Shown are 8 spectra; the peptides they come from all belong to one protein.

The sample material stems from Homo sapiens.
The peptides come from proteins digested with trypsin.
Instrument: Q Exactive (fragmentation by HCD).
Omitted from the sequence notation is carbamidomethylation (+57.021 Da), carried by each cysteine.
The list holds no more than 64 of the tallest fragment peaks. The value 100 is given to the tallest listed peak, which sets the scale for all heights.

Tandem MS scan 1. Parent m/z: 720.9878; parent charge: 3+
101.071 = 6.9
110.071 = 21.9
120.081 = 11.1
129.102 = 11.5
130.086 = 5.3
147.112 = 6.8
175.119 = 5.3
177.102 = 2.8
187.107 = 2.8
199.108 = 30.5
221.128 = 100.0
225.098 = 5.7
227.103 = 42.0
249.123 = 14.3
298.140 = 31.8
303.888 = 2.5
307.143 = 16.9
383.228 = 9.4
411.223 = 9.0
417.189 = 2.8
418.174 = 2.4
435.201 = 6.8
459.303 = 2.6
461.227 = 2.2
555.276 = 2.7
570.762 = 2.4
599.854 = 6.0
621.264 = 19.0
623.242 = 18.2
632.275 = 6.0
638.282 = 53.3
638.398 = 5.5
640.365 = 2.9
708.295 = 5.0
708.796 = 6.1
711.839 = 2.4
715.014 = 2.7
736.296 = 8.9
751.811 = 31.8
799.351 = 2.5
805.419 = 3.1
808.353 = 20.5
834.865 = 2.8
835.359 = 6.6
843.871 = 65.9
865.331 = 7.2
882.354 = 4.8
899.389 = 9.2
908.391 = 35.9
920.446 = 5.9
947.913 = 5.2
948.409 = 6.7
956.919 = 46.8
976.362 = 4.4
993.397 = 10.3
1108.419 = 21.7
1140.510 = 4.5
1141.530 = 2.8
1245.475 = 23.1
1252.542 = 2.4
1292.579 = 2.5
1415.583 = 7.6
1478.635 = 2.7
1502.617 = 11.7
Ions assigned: 147.112 [y1 +K] | 307.143 [y2 +C] | 435.201 [y3 +Q] | 621.264 [y5 +GE] | 736.296 [y6 +D] | 865.331 [y7 +E] | 993.397 [y8 +Q] | 1108.419 [y9 +D] | 1245.475 [y10 +H] | 623.242 [y10^2] | 1415.583 [y12 +GI] | 708.295 [y12^2] | 1502.617 [y13 +S] | 751.811 [y13^2] | 808.353 [y14^2 +I] | 843.871 [y15^2 +A] | 908.391 [y16^2 +E] | 956.919 [y17^2 +P] | 638.282 [y17^3] | 249.123 [b2 +TF] | 799.351 [b15^2] | 129.102 [y1-H2O] | 130.086 [y1-NH3] | 417.189 [y3-H2O] | 418.174 [y3-NH3] | 976.362 [y8-NH3] | 834.865 [y15-H2O^2] | 835.359 [y15-NH3^2] | 899.389 [y16-H2O^2] | 947.913 [y17-H2O^2] | 948.409 [y17-NH3^2] | 221.128 [a2] | 199.108 [int(PE-CO)] | 227.103 [int(PE)] | 298.140 [int(PEA)] | 411.223 [int(PEAI)] | 555.276 [int(PEAISG)] | 101.071 [immonium Q] | 110.071 [immonium H] | 120.081 [immonium F] | 708.796 [y12^2 iso1]
Candidate sequences:
1. TFPEAISGIHDQEDGEQCK [99%]

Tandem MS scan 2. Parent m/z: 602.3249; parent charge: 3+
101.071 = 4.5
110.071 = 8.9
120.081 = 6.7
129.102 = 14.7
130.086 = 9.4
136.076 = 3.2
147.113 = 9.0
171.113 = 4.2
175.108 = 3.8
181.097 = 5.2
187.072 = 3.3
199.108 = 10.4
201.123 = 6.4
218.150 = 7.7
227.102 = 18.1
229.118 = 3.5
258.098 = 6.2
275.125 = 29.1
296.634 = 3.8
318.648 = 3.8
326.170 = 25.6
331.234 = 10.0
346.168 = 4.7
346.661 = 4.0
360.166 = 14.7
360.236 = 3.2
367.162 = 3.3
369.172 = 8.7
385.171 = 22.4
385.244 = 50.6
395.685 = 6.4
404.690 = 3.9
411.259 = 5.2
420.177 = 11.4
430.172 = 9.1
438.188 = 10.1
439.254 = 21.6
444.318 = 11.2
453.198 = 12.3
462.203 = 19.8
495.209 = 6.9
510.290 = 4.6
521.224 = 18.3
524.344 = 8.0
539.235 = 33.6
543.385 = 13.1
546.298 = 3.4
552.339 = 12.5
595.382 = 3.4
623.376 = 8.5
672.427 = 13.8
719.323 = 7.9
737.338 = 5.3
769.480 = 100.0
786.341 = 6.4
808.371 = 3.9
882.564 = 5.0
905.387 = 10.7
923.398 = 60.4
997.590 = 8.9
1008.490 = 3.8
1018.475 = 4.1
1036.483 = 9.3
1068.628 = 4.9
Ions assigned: 147.113 [y1 +K] | 218.150 [y2 +A] | 331.234 [y3 +L] | 444.318 [y4 +L] | 543.385 [y5 +V] | 672.427 [y6 +E] | 769.480 [y7 +P] | 385.244 [y7^2] | 882.564 [y8 +L] | 997.590 [y9 +D] | 1068.628 [y10 +A] | 275.125 [b2 +HH] | 438.188 [b3 +Y] | 539.235 [b4 +T] | 318.648 [b5^2 +P] | 737.338 [b6 +T] | 369.172 [b6^2] | 808.371 [b7 +A] | 404.690 [b7^2] | 923.398 [b8 +D] | 462.203 [b8^2] | 1036.483 [b9 +L] | 129.102 [y1-H2O] | 130.086 [y1-NH3] | 201.123 [y2-NH3] | 420.177 [b3-H2O] | 521.224 [b4-H2O] | 719.323 [b6-H2O] | 360.166 [b6-H2O^2] | 395.685 [b7-H2O^2] | 905.387 [b8-H2O] | 453.198 [b8-H2O^2] | 1018.475 [b9-H2O] | 1008.490 [a9] | 171.113 [int(TP-CO)] | 181.097 [int(TP-H2O)] | 187.072 [int(AD)] | 199.108 [int(TP)] | 227.102 [int(PE)] | 229.118 [int(DL)] | 326.170 [int(DLP)] | 385.171 [int(PTAD)] | 439.254 [int(LPEV)] | 552.339 [int(PEVLL)] | 623.376 [int(PEVLLA)] | 110.071 [immonium H] | 136.076 [immonium Y]
Candidate sequences:
1. HHYTPTADLPEVLLAK [99%]

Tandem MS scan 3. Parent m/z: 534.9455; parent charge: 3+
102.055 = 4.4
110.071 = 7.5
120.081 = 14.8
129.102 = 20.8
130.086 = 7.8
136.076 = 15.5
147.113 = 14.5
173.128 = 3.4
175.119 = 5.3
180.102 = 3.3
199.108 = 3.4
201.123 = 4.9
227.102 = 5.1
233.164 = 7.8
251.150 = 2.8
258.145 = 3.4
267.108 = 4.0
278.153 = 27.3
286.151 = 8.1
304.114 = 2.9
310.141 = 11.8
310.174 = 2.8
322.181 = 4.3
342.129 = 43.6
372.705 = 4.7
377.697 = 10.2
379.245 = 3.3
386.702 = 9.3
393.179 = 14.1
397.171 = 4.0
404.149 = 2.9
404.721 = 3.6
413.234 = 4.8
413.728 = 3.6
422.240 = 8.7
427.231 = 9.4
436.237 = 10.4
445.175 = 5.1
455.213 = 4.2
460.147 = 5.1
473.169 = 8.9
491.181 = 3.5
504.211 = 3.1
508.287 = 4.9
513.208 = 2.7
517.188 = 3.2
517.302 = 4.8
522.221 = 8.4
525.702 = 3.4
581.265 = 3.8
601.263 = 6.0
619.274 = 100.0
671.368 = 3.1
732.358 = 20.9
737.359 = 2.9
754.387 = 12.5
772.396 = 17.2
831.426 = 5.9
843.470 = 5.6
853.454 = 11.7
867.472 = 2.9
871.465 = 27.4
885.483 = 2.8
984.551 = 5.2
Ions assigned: 147.113 [y1 +K] | 278.153 [y2 +M] | 393.179 [y3 +D] | 522.221 [y4 +E] | 619.274 [y5 +P] | 310.141 [y5^2] | 732.358 [y6 +L] | 831.426 [y7 +V] | 379.245 [b3 +KLH] | 508.287 [b4 +E] | 772.396 [b6 +YT] | 386.702 [b6^2] | 871.465 [b7 +V] | 436.237 [b7^2] | 984.551 [b8 +L] | 129.102 [y1-H2O] | 130.086 [y1-NH3] | 504.211 [y4-H2O] | 601.263 [y5-H2O] | 754.387 [b6-H2O] | 377.697 [b6-H2O^2] | 853.454 [b7-H2O] | 427.231 [b7-H2O^2] | 843.470 [a7] | 173.128 [int(TV-CO)] | 199.108 [int(PE-CO)] | 201.123 [int(TV)] | 227.102 [int(PE)] | 251.150 [int(LH)] | 267.108 [int(HE)] | 342.129 [int(PED)] | 455.213 [int(LPED)] | 473.169 [int(PEDM)] | 102.055 [immonium E] | 110.071 [immonium H] | 136.076 [immonium Y]
Candidate sequences:
1. KLHEYTVLPEDMK [99%]

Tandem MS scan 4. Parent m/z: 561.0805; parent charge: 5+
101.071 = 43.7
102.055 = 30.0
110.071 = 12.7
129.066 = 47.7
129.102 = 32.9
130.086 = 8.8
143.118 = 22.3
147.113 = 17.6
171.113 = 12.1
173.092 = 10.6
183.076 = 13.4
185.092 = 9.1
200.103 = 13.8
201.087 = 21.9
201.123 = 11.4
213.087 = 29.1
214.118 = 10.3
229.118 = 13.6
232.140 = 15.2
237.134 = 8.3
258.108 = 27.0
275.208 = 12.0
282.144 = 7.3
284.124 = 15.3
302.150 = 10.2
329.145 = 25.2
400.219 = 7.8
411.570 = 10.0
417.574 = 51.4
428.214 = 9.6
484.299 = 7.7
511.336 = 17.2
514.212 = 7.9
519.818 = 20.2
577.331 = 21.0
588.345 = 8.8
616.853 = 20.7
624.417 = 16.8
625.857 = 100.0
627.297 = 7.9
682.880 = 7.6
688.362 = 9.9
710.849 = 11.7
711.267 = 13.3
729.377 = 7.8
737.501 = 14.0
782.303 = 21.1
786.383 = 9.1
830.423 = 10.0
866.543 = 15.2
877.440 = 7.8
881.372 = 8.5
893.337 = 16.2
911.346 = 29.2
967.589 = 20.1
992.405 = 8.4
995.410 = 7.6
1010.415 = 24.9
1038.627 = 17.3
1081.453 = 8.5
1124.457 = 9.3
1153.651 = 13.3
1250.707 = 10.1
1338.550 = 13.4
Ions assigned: 147.113 [y1 +K] | 275.208 [y2 +K] | 511.336 [y4 +HV] | 624.417 [y5 +L] | 737.501 [y6 +I] | 866.543 [y7 +E] | 967.589 [y8 +T] | 484.299 [y8^2] | 1038.627 [y9 +A] | 519.818 [y9^2] | 1153.651 [y10 +D] | 577.331 [y10^2] | 1250.707 [y11 +P] | 625.857 [y11^2] | 417.574 [y11^3] | 682.880 [y12^2 +N] | 129.066 [b2 +GA] | 258.108 [b3 +E] | 329.145 [b4 +A] | 428.214 [b5 +V] | 1338.550 [b14] | 129.102 [y1-H2O] | 130.086 [y1-NH3] | 616.853 [y11-H2O^2] | 101.071 [a2] | 400.219 [a5] | 143.118 [int(AV-CO)] | 171.113 [int(AV)] | 173.092 [int(AT)] | 183.076 [int(AE-H2O)] | 185.092 [int(PD-CO)] | 201.087 [int(AE)] | 201.123 [int(VE-CO)] | 213.087 [int(PD)] | 214.118 [int(VN)] | 229.118 [int(VE)] | 237.134 [int(HV)] | 284.124 [int(PDA)] | 514.212 [int(PDATE)] | 627.297 [int(PDATEI)] | 102.055 [immonium E] | 110.071 [immonium H]
Candidate sequences:
1. GAEAVEAGDHQSGEVNPDATEILHVKK [99%]

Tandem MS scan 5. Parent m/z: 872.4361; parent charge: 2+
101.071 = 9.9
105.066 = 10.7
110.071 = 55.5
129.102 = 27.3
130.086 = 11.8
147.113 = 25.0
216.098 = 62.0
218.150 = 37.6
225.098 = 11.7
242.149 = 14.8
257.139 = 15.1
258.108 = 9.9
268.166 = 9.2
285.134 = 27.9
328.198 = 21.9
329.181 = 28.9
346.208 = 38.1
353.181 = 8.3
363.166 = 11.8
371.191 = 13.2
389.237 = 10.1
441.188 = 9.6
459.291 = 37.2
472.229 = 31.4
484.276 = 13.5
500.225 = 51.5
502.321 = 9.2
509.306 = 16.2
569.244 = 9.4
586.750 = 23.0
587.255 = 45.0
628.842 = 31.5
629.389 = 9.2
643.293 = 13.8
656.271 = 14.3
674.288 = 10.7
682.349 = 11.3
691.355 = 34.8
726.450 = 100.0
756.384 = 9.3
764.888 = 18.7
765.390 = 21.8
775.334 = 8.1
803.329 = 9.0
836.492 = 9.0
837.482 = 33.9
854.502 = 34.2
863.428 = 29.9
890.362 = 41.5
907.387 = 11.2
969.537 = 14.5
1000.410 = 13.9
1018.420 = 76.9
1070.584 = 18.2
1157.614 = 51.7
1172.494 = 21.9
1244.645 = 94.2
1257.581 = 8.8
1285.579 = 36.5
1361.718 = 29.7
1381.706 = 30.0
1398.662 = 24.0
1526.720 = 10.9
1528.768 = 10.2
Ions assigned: 147.113 [y1 +K] | 218.150 [y2 +A] | 346.208 [y3 +Q] | 459.291 [y4 +L] | 726.450 [y7 +PGL] | 854.502 [y8 +Q] | 969.537 [y9 +D] | 1070.584 [y10 +T] | 1157.614 [y11 +S] | 1244.645 [y12 +S] | 1381.706 [y13 +H] | 691.355 [y13^2] | 1528.768 [y14 +F] | 764.888 [y14^2] | 216.098 [b2 +SQ] | 363.166 [b3 +F] | 500.225 [b4 +H] | 587.255 [b5 +S] | 674.288 [b6 +S] | 775.334 [b7 +T] | 890.362 [b8 +D] | 1018.420 [b9 +Q] | 1172.494 [b11 +PG] | 586.750 [b11^2] | 1285.579 [b12 +L] | 643.293 [b12^2] | 1398.662 [b13 +L] | 1526.720 [b14 +Q] | 129.102 [y1-H2O] | 130.086 [y1-NH3] | 328.198 [y3-H2O] | 329.181 [y3-NH3] | 837.482 [y8-NH3] | 682.349 [y13-H2O^2] | 569.244 [b5-H2O] | 656.271 [b6-H2O] | 1000.410 [b9-H2O] | 472.229 [a4] | 1257.581 [a12] | 863.428 [precursor-H2O^2] | 225.098 [int(HS)] | 242.149 [int(LQ)] | 257.139 [int(FH-CO)] | 268.166 [int(PGL)] | 285.134 [int(FH)] | 509.306 [int(PGLLQ)] | 101.071 [immonium Q] | 110.071 [immonium H] | 765.390 [y14^2 iso1]
Candidate sequences:
1. SQFHSSTDQPGLLQAK [99%]

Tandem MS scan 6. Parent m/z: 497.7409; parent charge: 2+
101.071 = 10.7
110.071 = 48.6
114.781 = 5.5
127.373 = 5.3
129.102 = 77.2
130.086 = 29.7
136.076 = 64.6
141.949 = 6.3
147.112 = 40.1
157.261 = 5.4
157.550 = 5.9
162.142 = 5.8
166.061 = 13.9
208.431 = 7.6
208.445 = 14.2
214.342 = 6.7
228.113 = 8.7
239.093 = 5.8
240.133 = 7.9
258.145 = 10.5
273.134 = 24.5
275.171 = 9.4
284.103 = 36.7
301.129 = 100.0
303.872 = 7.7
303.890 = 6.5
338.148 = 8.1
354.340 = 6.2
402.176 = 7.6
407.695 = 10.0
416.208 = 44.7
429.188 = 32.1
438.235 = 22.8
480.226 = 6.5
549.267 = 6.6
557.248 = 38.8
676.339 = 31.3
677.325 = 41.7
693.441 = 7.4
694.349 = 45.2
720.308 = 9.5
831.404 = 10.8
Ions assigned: 147.112 [y1 +K] | 275.171 [y2 +Q] | 438.235 [y3 +Y] | 694.349 [y5 +QQ] | 831.404 [y6 +H] | 416.208 [y6^2] | 301.129 [b2 +YH] | 429.188 [b3 +Q] | 557.248 [b4 +Q] | 720.308 [b5 +Y] | 129.102 [y1-H2O] | 130.086 [y1-NH3] | 258.145 [y2-NH3] | 549.267 [y4-NH3] | 677.325 [y5-NH3] | 407.695 [y6-NH3^2] | 273.134 [a2] | 101.071 [immonium Q] | 110.071 [immonium H] | 136.076 [immonium Y]
Candidate sequences:
1. YHQQYQK [99%]

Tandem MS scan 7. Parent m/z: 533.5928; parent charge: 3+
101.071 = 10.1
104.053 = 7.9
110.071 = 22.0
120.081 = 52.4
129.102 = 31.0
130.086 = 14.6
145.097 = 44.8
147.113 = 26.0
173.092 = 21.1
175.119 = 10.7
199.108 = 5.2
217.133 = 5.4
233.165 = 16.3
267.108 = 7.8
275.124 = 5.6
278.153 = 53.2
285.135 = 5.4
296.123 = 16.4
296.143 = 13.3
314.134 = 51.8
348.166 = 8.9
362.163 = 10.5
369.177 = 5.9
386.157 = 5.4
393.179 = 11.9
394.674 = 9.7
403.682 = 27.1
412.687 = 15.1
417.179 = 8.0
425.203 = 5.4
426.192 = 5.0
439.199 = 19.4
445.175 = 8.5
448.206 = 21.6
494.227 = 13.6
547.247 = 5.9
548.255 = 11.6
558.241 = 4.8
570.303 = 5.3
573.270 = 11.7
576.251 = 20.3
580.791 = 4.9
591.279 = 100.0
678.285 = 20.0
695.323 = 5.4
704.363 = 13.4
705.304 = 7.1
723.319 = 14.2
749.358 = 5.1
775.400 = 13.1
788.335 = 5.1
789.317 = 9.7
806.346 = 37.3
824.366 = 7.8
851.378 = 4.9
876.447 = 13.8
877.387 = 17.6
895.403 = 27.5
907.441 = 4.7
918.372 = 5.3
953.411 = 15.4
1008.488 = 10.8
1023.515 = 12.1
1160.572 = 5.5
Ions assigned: 147.113 [y1 +K] | 278.153 [y2 +M] | 393.179 [y3 +D] | 494.227 [y4 +T] | 591.279 [y5 +P] | 296.143 [y5^2] | 704.363 [y6 +L] | 775.400 [y7 +A] | 876.447 [y8 +T] | 1023.515 [y9 +F] | 1160.572 [y10 +H] | 580.791 [y10^2] | 749.358 [y13^2 +AEH] | 173.092 [b2 +TA] | 576.251 [b5 +EHH] | 723.319 [b6 +F] | 362.163 [b6^2] | 824.366 [b7 +T] | 412.687 [b7^2] | 895.403 [b8 +A] | 448.206 [b8^2] | 1008.488 [b9 +L] | 129.102 [y1-H2O] | 130.086 [y1-NH3] | 573.270 [y5-H2O] | 558.241 [b5-H2O] | 705.304 [b6-H2O] | 403.682 [b7-H2O^2] | 877.387 [b8-H2O] | 145.097 [a2] | 548.255 [a5] | 695.323 [a6] | 199.108 [int(PT)] | 267.108 [int(EH)] | 275.124 [int(HH)] | 285.135 [int(HF)] | 296.123 [int(PTD-H2O)] | 314.134 [int(PTD)] | 445.175 [int(PTDM)] | 104.053 [immonium M] | 110.071 [immonium H] | 120.081 [immonium F]
Candidate sequences:
1. TAEHHFTALPTDMK [99%]

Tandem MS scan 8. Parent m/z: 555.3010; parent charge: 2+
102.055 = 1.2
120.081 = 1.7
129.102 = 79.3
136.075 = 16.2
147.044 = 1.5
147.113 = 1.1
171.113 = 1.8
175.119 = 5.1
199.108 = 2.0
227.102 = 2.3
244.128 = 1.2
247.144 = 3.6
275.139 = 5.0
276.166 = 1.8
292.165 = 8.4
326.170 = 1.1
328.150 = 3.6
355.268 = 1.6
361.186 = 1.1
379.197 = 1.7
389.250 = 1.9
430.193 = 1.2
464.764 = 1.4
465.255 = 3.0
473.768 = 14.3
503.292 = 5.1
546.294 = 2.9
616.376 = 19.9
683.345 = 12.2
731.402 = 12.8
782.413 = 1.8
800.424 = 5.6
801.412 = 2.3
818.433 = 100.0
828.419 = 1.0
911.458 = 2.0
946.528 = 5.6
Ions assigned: 175.119 [y1 +R] | 276.166 [y2 +T] | 389.250 [y3 +L] | 503.292 [y4 +N] | 616.376 [y5 +L] | 731.402 [y6 +D] | 818.433 [y7 +S] | 946.528 [y8 +K] | 473.768 [y8^2] | 292.165 [b2 +YK] | 379.197 [b3 +S] | 800.424 [y7-H2O] | 801.412 [y7-NH3] | 464.764 [y8-H2O^2] | 465.255 [y8-NH3^2] | 275.139 [b2-NH3] | 546.294 [precursor-H2O^2] | 430.193 [int(SDLN)] | 136.075 [immonium Y]
Candidate sequences:
1. YKSDLNLTR [99%]

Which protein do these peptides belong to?
Nebulin-related-anchoring protein (NRAP, Q86VF7).